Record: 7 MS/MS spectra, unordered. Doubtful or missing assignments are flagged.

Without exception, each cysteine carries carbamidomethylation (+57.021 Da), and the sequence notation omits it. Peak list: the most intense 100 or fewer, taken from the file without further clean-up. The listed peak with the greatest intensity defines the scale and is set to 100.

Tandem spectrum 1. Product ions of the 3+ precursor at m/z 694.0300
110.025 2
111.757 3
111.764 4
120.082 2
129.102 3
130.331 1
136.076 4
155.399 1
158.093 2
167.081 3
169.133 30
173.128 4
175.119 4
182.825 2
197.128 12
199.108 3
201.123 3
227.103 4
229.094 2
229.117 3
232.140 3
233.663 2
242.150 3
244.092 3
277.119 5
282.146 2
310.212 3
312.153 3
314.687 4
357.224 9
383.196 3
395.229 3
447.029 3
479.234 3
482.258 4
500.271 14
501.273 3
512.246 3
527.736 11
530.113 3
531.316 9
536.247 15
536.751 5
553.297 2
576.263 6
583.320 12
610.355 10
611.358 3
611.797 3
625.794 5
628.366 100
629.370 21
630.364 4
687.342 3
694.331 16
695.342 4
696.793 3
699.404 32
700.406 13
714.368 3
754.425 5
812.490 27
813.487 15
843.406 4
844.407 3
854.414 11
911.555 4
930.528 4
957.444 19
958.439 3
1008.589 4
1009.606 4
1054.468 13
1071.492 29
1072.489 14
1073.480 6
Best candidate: SLRPEMENNPVLAPPSLSK as its M+1 isotope
Confidence: high, 90%
Mods: none
Bonds covered: 12 of 18
Protein: Insulin-like growth factor 1 receptor (IGF1R, P08069)
Location: 1093-1111
Species: Homo sapiens
Peaks accounted for: 129.102 is y1-H2O+ | 169.133 is internal PV-CO | 173.128 is a2+ | 197.128 is internal PV | 199.108 is internal PE-CO | 201.123 is b2+ | 227.103 is internal PE | 229.094 is internal NN | 244.092 is internal EN | 282.146 is internal PPS | 310.212 is internal PVL | 314.687 is y6++ | 357.224 is b3+ | 395.229 is internal PPSL | 482.258 is internal PPSLS | 527.736 is b9-NH3++ | 531.316 is y5+ | 536.247 is b9++ | 536.751 is b9++ 13C | 576.263 is b10-NH3++ | 583.320 is b5+ | 610.355 is y6-H2O+ | 611.358 is y6-H2O+ 13C | 625.794 is b11-NH3++ | 628.366 is y6+ | 629.370 is y6+ 13C | 699.404 is y7+ | 700.406 is y7+ 13C | 714.368 is b6+ | 812.490 is y8+ | 813.487 is y8+ 13C | 843.406 is b7+ | 844.407 is b7+ 13C | 911.555 is y9+ | 957.444 is b8+ | 958.439 is b8+ 13C | 1054.468 is b9-NH3+ | 1071.492 is b9+ | 1072.489 is b9+ 13C

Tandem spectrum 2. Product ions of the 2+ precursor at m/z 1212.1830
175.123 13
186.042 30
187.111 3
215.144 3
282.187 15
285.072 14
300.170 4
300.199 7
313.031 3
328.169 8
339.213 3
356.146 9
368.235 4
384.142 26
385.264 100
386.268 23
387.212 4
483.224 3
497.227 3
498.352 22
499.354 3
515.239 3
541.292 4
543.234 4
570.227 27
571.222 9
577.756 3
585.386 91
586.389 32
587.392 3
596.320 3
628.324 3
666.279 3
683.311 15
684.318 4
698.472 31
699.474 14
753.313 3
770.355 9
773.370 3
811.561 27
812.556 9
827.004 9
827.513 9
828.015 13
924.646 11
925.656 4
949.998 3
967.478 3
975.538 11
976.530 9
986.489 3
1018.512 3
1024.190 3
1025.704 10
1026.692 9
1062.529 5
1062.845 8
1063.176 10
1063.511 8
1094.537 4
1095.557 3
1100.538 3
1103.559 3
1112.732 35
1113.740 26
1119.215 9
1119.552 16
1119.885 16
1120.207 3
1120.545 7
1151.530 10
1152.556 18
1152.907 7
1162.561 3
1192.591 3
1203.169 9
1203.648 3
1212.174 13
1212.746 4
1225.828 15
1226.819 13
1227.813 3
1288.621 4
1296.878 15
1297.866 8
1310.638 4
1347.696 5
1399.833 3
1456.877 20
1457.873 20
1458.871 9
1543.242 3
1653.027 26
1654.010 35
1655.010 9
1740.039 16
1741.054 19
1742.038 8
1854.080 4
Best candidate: GGNVWLSPVGCALSTLLISIPLR
Confidence: low, 60%
Other candidates: other - low, 40%
Peaks accounted for: 368.235 is y3-NH3+ | 1203.169 is prec-H2O++ | 1203.648 is prec-NH3++ | 1212.174 is prec++ | 1456.877 is y13+ | 1457.873 is y13+ 13C | 1458.871 is y13+ 13C2

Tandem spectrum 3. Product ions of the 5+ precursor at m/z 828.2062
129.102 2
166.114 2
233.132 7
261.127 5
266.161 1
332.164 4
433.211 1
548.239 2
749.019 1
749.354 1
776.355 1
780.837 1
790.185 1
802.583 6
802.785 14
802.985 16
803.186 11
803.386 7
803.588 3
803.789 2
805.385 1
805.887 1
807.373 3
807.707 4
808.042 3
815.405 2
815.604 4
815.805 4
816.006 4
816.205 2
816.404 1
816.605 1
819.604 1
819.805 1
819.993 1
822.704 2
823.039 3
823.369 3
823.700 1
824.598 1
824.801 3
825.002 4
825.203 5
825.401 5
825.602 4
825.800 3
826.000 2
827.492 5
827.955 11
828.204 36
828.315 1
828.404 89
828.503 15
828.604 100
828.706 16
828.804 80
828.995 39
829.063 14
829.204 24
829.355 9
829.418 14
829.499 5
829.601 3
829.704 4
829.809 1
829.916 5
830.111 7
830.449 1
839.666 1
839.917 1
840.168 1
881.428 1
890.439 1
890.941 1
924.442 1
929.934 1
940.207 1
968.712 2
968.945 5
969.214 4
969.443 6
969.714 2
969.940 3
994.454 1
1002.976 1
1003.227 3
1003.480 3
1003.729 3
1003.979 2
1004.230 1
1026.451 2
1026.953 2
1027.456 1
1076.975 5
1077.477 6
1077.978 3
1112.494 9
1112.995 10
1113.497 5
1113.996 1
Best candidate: KHDSGAADLERVTDYAEEKEIQSSNLETAM(ox)SVIGDRR
Confidence: high, 90%
Mods: oxidation on M30
Bonds covered: 8 of 36
Protein: Huntingtin-interacting protein K (HYPK, Q9NX55)
Location: 27-63
Species: Homo sapiens
Peaks accounted for: 166.114 is y2++ | 266.161 is b2+ | 749.019 is b20+++ | 749.354 is b20+++ 13C | 802.583 is y36^5 | 802.785 is y36^5 13C | 802.985 is y36^5 13C2 | 803.186 is y36^5 13C3 | 815.405 is prec-CH4SO^5 | 815.604 is prec-CH4SO^5 13C | 815.805 is prec-CH4SO^5 13C2 | 816.006 is prec-CH4SO^5 13C3 | 824.598 is prec-H2O^5 | 824.801 is prec-NH3^5 | 825.002 is prec-NH3^5 13C | 825.203 is prec-NH3^5 13C2 | 825.401 is prec-NH3^5 13C3 | 828.204 is prec^5 | 828.404 is prec^5 13C | 828.604 is prec^5 13C2 | 828.804 is prec^5 13C3 | 881.428 is y23+++ | 890.439 is y16++ | 890.941 is y16++ 13C | 929.934 is b17++ | 994.454 is b18++

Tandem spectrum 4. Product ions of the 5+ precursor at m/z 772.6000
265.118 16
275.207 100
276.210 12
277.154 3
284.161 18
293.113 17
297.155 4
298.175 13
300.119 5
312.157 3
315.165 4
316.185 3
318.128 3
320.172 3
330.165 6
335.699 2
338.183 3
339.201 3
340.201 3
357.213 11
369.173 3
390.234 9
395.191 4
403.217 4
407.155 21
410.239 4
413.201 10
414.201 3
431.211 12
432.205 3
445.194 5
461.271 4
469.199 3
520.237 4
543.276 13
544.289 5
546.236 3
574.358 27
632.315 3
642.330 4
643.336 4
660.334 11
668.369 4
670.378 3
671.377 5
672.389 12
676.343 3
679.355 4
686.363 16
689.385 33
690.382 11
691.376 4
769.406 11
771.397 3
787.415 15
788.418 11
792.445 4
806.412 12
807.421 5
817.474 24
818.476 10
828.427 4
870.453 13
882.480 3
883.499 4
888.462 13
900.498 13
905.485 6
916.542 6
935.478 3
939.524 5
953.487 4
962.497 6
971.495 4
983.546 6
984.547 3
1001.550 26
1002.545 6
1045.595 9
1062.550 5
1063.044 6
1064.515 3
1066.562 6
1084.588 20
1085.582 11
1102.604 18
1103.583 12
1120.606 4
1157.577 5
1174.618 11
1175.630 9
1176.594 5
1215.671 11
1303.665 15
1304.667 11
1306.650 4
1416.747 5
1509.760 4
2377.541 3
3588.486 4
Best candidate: LTSELDKLTTLYEN(deam)LSIHNQQLEEEVKDLADKK
Confidence: high, 90%
Other candidates: LTSELDKLTTLYENLSIHNQQLEEEVKDLADKK as its M+1 isotope - very low, 5%
A deamidated peptide is hard to tell from a heavier isotope of the unmodified one.
Mods: deamidation on N14
Bonds covered: 21 of 32
Protein: Serine/threonine-protein kinase MRCK alpha (CDC42BPA, Q5VT25)
Location: 779-811
Species: Homo sapiens
Peaks accounted for (top candidate): 265.118 is internal YE-CO | 275.207 is y2+ | 276.210 is y2+ 13C | 277.154 is internal LY | 284.161 is b3-H2O+ | 293.113 is internal YE | 298.175 is internal LTT-H2O | 300.119 is internal TSE-H2O | 315.165 is internal ADK | 316.185 is internal LTT | 318.128 is internal TSE | 320.172 is internal SIH-H2O | 330.165 is internal SEL | 338.183 is internal SIH | 357.213 is internal LDK | 390.234 is y3+ | 403.217 is a4+ | 413.201 is b4-H2O+ | 414.201 is b4-H2O+ 13C | 431.211 is b4+ | 445.194 is internal SELD | 461.271 is y4+ | 544.289 is b5+ | 574.358 is y5+ | 671.377 is y6-H2O+ | 689.385 is y6+ | 690.382 is y6+ 13C | 769.406 is b7-H2O+ | 787.415 is b7+ | 788.418 is b7+ 13C | 817.474 is y7+ | 818.476 is y7+ 13C | 828.427 is y14-NH3++ | 882.480 is b8-H2O+ | 900.498 is b8+ | 916.542 is y8+ | 953.487 is y24+++ | 962.497 is y16++ | 983.546 is b9-H2O+ | 984.547 is b9-H2O+ 13C | 1001.550 is b9+ | 1002.545 is b9+ 13C | 1045.595 is y9+ | 1062.550 is y18++ | 1063.044 is y18++ 13C | 1084.588 is b10-H2O+ | 1085.582 is b10-H2O+ 13C | 1102.604 is b10+ | 1174.618 is y10+ | 1175.630 is y10+ 13C | 1176.594 is y20++ | 1215.671 is b11+ | 1303.665 is y11+ | 1304.667 is y11+ 13C | 1416.747 is y12+

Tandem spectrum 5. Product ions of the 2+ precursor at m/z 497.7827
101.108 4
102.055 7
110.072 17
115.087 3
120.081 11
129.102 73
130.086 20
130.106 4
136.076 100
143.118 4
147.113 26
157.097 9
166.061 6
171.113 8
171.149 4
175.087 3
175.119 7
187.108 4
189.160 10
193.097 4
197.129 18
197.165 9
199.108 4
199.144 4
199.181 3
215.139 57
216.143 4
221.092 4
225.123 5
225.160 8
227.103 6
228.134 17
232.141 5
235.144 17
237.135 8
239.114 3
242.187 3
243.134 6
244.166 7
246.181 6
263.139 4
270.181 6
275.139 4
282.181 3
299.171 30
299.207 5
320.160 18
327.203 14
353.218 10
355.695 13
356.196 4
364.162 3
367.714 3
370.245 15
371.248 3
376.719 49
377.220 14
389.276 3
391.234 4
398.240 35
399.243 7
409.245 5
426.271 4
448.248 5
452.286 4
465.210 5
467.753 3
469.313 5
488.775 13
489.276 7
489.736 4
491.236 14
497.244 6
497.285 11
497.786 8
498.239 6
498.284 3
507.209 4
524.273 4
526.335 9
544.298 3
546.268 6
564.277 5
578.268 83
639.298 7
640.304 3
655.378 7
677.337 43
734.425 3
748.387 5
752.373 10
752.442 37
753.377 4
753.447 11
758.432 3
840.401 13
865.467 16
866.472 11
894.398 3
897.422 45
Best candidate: (ac)-SLPEKGPPK
Confidence: very high, 99%
Mods: acetylation on the N-terminus
Bonds covered: 6 of 8
Protein: Filensin (BFSP1, Q12934)
Location: 607-615
Species: Homo sapiens
Peaks accounted for: 101.108 is imm K | 102.055 is a1+ | 129.102 is y1-H2O+ | 130.086 is y1-NH3+ | 130.106 is y1-H2O+ 13C | 147.113 is y1+ | 215.139 is a2+ | 216.143 is a2+ 13C | 225.123 is b2-H2O+ | 243.134 is b2+ | 244.166 is y2+ | 367.714 is y7-H2O++ | 376.719 is y7++ | 377.220 is y7++ 13C | 398.240 is y4+ | 399.243 is y4+ 13C | 488.775 is prec-H2O++ | 489.276 is prec-H2O++ 13C | 497.786 is prec++ | 498.284 is prec++ 13C | 526.335 is y5+ | 655.378 is y6+ | 734.425 is y7-H2O+

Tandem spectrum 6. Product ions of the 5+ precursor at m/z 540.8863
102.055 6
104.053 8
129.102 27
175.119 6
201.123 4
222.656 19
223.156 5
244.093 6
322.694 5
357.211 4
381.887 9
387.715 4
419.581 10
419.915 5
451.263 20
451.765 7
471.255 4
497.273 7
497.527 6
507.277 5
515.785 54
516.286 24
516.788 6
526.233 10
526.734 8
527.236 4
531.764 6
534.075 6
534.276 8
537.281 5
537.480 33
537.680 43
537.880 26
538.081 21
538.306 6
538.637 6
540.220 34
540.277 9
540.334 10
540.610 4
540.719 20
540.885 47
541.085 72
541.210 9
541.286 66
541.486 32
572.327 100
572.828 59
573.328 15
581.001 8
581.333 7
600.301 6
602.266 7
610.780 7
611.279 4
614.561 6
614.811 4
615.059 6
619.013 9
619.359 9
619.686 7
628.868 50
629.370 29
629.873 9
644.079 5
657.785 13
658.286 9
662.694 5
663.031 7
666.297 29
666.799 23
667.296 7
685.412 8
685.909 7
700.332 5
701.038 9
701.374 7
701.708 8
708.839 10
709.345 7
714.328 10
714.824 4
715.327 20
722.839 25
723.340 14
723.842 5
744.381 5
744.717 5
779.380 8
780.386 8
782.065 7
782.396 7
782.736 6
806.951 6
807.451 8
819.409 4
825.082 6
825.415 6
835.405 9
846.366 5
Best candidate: KVENEDMNKDQILLEKEAELRR
Confidence: very high, 99%
Mods: none
Bonds covered: 17 of 21
Protein: Septin-2 (SEPTIN2, Q15019)
Location: 310-331
Species: Homo sapiens
Peaks accounted for: 102.055 is imm E | 104.053 is imm M | 175.119 is y1+ | 222.656 is y3++ | 223.156 is y3++ 13C | 244.093 is internal EN | 322.694 is y5++ | 357.211 is b3+ | 381.887 is y9+++ | 419.581 is y10+++ | 419.915 is y10+++ 13C | 451.263 is y7++ | 451.765 is y7++ 13C | 471.255 is b4+ | 507.277 is y8-NH3++ | 515.785 is y8++ | 516.286 is y8++ 13C | 516.788 is y8++ 13C2 | 537.281 is prec-H2O^5 | 537.480 is prec-NH3^5 | 537.680 is prec-NH3^5 13C | 537.880 is prec-NH3^5 13C2 | 538.081 is prec-NH3^5 13C3 | 538.306 is y13+++ | 538.637 is y13+++ 13C | 540.885 is prec^5 | 541.085 is prec^5 13C | 541.286 is prec^5 13C2 | 541.486 is prec^5 13C3 | 572.327 is y9++ | 572.828 is y9++ 13C | 573.328 is y9++ 13C2 | 581.001 is y14+++ | 581.333 is y14+++ 13C | 600.301 is b5+ | 602.266 is b10++ | 619.013 is y15+++ | 628.868 is y10++ | 629.370 is y10++ 13C | 629.873 is y10++ 13C2 | 657.785 is b11-NH3++ | 658.286 is b11-NH3++ 13C | 662.694 is y16+++ | 663.031 is y16+++ 13C | 666.297 is b11++ | 666.799 is b11++ 13C | 667.296 is b11++ 13C2 | 685.412 is y11++ | 685.909 is y11++ 13C | 701.038 is y17+++ | 701.374 is y17+++ 13C | 701.708 is y17+++ 13C2 | 714.328 is b12-NH3++ | 714.824 is b12-NH3++ 13C | 715.327 is b6+ | 722.839 is b12++ | 723.340 is b12++ 13C | 723.842 is b12++ 13C2 | 779.380 is b13++ | 782.065 is y19+++ | 782.396 is y19+++ 13C | 782.736 is y19+++ 13C2 | 806.951 is y13++ | 807.451 is y13++ 13C | 825.082 is y20+++ | 825.415 is y20+++ 13C | 846.366 is b7+

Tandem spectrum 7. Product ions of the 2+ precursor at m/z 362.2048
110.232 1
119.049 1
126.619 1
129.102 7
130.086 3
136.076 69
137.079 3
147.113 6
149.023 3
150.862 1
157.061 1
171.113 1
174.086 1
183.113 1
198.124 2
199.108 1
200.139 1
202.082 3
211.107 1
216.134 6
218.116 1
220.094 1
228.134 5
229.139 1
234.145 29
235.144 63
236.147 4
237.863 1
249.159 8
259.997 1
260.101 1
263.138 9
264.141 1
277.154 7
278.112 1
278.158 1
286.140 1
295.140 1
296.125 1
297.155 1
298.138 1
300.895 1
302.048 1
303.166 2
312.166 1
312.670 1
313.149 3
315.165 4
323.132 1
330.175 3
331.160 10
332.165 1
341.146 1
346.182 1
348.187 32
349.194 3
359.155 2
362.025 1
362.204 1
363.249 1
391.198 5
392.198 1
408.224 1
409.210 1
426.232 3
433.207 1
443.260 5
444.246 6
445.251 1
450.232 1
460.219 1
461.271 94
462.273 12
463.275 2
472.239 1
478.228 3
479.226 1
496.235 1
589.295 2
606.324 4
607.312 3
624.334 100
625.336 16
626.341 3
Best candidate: VYLNSK
Confidence: very high, 99%
Mods: none
Bonds covered: 5 of 5
Protein: Cytoplasmic phosphatidylinositol transfer protein 1 (PITPNC1, Q9UKF7)
Location: 62-67
Species: Homo sapiens
Peaks accounted for: 129.102 is y1-H2O+ | 130.086 is y1-NH3+ | 136.076 is imm Y | 137.079 is imm Y 13C | 147.113 is y1+ | 174.086 is internal NS-CO | 200.139 is internal LN-CO | 202.082 is internal NS | 216.134 is y2-H2O+ | 228.134 is internal LN | 229.139 is internal LN 13C | 234.145 is y2+ | 235.144 is a2+ | 236.147 is a2+ 13C | 249.159 is internal YL-CO | 263.138 is b2+ | 264.141 is b2+ 13C | 277.154 is internal YL | 278.158 is internal YL 13C | 297.155 is internal LNS-H2O | 312.670 is y5++ | 315.165 is internal LNS | 330.175 is y3-H2O+ | 331.160 is y3-NH3+ | 332.165 is y3-NH3+ 13C | 348.187 is y3+ | 349.194 is y3+ 13C | 362.204 is prec++ | 391.198 is internal YLN | 392.198 is internal YLN 13C | 443.260 is y4-H2O+ | 444.246 is y4-NH3+ | 445.251 is y4-NH3+ 13C | 461.271 is y4+ | 462.273 is y4+ 13C | 463.275 is y4+ 13C2 | 478.228 is internal YLNS | 606.324 is y5-H2O+ | 607.312 is y5-NH3+ | 624.334 is y5+ | 625.336 is y5+ 13C | 626.341 is y5+ 13C2

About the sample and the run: Sample source (organism): Homo sapiens. Enzyme: trypsin. The fragmentation method was HCD.